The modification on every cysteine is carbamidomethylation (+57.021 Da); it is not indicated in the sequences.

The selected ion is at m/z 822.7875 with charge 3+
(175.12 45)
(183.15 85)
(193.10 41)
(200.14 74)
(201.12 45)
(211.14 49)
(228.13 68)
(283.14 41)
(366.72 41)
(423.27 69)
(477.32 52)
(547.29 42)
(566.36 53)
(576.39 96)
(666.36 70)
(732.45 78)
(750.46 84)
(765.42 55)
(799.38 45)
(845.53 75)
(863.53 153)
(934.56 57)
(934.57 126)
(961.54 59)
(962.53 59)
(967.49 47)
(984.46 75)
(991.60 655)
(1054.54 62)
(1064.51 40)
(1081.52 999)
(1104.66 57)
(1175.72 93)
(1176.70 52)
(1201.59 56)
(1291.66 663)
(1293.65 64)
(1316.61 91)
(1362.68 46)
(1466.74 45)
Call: HLLLVSSIAGLAPLPGQTEYTASK - highly likely
Calculated monoisotopic mass: 2465.3530 Da
Neutral mass: 2465.341 Da
Residues the ladder does not order: H1-L4, P13-L14, G16-Q17, T18-K24
Fragment annotation: 183.15: int PL-CO, 201.12: int SI, 211.14: int PL, 283.14: int PGQ, 366.72: b7-H2O++, 423.27: b8-H2O++, 477.32: b4, 576.39: b5, 732.45: b7-H2O, 750.46: b7, 799.38: y7, 845.53: b8-H2O, 863.53: b8, 934.57: b9, 984.46: y9, 991.60: b10, 1081.52: y10, 1104.66: b11, 1175.72: b12, 1291.66: y12, 1362.68: y13

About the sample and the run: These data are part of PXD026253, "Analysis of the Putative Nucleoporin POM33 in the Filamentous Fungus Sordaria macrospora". Taxon: Sordaria macrospora. Experimental condition: material: mycelium; medium: biomalt maize medium (BMM), liquid; time: 3 days growth; extract: anti-TagRFP-T pulldown, in-gel tryptic digest. Proteolysis was carried out with trypsin. The instrument was Q Exactive HF. The peak lists were processed by MaxQuant, which moves fragments of known charge to their 1+ m/z.